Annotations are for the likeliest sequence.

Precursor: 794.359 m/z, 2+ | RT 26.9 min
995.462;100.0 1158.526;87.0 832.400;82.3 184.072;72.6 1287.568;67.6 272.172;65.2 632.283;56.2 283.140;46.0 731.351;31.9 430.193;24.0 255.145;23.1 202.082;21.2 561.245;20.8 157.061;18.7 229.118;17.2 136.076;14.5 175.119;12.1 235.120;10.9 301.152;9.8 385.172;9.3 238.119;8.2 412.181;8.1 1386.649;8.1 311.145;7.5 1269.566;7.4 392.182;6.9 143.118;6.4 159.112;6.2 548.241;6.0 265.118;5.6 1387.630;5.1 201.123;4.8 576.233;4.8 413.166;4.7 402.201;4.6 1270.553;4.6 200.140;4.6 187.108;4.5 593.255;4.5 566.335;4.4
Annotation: 175.119 y1 +R; 272.172 y2 +P; 561.245 y4 +C(cam)E; 632.283 y5 +A; 731.351 y6 +V; 832.400 y7 +T; 995.462 y8 +Y; 1158.526 y9 +Y; 1287.568 y10 +E; 1386.649 y11 +V; 202.082 b2 +(cam)-GS; 301.152 b3 +V; 430.193 b4 +E; 593.255 b5 +Y; 255.145 y2-NH3; 1269.566 y10-H2O; 1270.553 y10-NH3; 184.072 b2-H2O; 283.140 b3-H2O; 412.181 b4-H2O; 402.201 a4; 159.112 SV-CO internal; 187.108 SV internal; 201.123 TV internal; 229.118 VE internal; 265.118 YT internal; 392.182 VEY internal; 136.076 Imm-Y
Peptide matches: {"(cam)-GSVEYYTVAC(cam)EPR": "60%"}

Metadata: The biological material was derived from Mus musculus. Sample details: strain: C57BL/6; material: knee joint cartilage; health: osteoarthritis (anterior cruciate ligament transection). Digested with trypsin. The peptides were measured on Q Exactive HF.